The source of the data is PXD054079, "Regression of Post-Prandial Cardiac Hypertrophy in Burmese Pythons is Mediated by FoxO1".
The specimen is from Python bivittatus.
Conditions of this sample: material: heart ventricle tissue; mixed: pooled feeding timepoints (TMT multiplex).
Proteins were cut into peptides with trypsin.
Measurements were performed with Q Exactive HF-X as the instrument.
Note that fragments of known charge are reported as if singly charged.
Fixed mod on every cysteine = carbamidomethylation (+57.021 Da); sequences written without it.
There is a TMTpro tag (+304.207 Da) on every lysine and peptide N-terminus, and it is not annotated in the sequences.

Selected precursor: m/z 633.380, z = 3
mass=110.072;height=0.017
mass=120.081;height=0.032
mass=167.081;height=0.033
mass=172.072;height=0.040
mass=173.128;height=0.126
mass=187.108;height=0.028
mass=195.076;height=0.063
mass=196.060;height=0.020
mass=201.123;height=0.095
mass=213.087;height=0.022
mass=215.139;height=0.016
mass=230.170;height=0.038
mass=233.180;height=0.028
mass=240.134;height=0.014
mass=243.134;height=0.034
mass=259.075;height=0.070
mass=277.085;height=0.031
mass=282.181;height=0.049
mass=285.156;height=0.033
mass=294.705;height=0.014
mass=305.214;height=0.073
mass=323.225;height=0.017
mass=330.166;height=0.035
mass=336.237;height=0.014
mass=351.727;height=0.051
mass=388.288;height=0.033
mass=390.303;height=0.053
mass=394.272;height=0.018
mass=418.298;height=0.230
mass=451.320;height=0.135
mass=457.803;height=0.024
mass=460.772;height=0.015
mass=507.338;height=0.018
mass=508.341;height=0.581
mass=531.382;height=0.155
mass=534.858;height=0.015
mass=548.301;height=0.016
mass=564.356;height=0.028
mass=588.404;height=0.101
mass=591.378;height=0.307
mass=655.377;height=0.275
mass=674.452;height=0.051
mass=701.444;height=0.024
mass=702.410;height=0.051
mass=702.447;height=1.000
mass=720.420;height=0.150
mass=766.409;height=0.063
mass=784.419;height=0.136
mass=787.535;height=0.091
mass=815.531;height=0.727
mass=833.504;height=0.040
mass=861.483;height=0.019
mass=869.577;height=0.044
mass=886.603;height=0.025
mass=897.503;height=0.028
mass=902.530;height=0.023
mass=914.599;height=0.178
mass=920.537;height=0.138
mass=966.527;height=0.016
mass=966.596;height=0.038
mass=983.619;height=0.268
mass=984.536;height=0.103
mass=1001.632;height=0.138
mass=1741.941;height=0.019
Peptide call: ILGNLVSLEM[Oxidation]GK
P(correct): 0.99
Monoisotopic mass: 1897.1204 Da
Protein: Alpha-aminoadipic semialdehyde dehydrogenase (ALDH7A1, A0A9F2KV25)
Position in protein: 131-142
Taxon: Python bivittatus
Order taken from the database: none
Fragment ions:
172.072 → int. GN
173.128 → int. SL-CO
187.108 → int. VS
201.123 → int. SL
215.139 → int. LE-CO
243.134 → int. LE
259.075 → int. EM[Oxidation]-H2O
277.085 → int. EM[Oxidation]
285.156 → int. LGN
305.214 → tag ion
330.166 → int. SLE
390.303 → a1
418.298 → b1
451.320 → y1
508.341 → y2
531.382 → b2
588.404 → b3
591.378 → y3-CH4SO
655.377 → y3
674.452 → a4
702.447 → b4
720.420 → y4-CH4SO
766.409 → y4-H2O
784.419 → y4
787.535 → a5
815.531 → b5
833.504 → y5-CH4SO
886.603 → a6
897.503 → y5
914.599 → b6
920.537 → y6-CH4SO
966.527 → y6-H2O
983.619 → b7-H2O
984.536 → y6
1001.632 → b7